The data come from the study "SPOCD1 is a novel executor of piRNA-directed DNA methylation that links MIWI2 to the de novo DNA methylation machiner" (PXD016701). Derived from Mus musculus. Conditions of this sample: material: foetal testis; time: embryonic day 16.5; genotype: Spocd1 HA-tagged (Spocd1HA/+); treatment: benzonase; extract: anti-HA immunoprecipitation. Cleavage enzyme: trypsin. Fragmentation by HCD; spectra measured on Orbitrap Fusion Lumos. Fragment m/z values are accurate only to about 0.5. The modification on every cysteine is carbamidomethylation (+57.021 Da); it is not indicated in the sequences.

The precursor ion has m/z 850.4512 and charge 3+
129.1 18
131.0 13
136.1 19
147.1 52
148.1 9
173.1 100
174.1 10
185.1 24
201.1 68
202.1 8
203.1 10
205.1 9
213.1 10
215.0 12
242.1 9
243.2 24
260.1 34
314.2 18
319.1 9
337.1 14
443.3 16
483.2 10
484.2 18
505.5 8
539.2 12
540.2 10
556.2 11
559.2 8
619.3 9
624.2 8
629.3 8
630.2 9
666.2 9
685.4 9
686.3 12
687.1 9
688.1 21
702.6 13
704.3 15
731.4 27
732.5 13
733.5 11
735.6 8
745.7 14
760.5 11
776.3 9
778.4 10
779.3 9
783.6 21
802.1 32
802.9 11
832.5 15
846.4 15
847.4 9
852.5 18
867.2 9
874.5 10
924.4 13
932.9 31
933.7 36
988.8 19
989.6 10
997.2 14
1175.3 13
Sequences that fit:
1. TVLELQ(deam)YVLDKLGDDDVRTDLK | uncertain
2. TVLELQYVLDKLGDDDVRTDLK at M+1 | outside chance
A deamidated peptide is hard to tell from a heavier isotope of the unmodified one.
Identified fragments (top candidate): 129.1 y1-H2O, 136.1 imm. Y, 147.1 y1, 173.1 a2, 201.1 b2, 242.1 y2-H2O, 243.2 y2-NH3, 260.1 y2, 314.2 b3, 443.3 b4, 556.2 b5, 685.4 b6, 688.1 y12++, 731.4 y6, 732.5 y6 iso1, 802.1 y14++, 846.4 y7, 847.4 y7 iso1, 852.5 b15++, 932.9 y16++, 1175.3 y20++